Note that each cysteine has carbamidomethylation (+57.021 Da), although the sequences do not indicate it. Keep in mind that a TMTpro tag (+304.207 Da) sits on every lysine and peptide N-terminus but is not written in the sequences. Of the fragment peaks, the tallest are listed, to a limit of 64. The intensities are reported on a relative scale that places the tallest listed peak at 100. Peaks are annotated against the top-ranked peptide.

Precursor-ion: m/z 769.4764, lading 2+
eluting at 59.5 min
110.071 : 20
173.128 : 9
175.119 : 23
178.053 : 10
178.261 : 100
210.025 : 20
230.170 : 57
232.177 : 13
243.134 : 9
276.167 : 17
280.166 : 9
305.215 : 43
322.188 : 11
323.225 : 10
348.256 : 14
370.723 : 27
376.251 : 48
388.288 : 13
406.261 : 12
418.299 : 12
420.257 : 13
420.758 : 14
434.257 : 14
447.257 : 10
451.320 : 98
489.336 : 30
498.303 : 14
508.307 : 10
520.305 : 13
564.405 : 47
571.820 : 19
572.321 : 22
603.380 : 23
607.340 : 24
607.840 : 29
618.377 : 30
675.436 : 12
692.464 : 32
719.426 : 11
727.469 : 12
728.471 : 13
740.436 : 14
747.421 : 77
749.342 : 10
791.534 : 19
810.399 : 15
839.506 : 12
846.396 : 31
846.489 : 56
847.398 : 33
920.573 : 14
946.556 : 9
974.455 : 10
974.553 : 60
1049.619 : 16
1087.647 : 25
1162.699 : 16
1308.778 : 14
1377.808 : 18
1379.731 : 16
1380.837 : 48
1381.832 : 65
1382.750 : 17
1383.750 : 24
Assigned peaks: {"cleaved tag": 305.215, "a1": 348.256, "b1": 376.251, "y1": 451.320, "b2": 489.336, "y2": 564.405, "b3": 618.377, "y3-NH3": 675.436, "y3": 692.464, "a4": 719.426, "b4": 747.421, "y4": 791.534, "b5": 846.489, "y5": 920.573, "a6": 946.556, "b6": 974.553, "y6": 1049.619, "y7": 1162.699}
Interpretation: ALEEVQLK, probability 99%
PTMs: only the fixed ones | Molecular formula: C57[13C]14H122N12[15N]4O20 | Monoisotopic mass: 1536.9372 Da | Cleavages seen: 7 of 7 | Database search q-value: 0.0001 | From protein: ATP-binding cassette sub-family C member 4 (Abcc4, E9Q236) | Protein positions: 1149-1156 | Organism: Mus musculus | Observed mass: 1536.938 Da

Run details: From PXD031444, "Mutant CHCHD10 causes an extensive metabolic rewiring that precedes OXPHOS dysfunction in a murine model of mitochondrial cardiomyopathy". Sample from Mus musculus. Protease used: trypsin. Spectra from Orbitrap Fusion Lumos, fragmentation method HCD.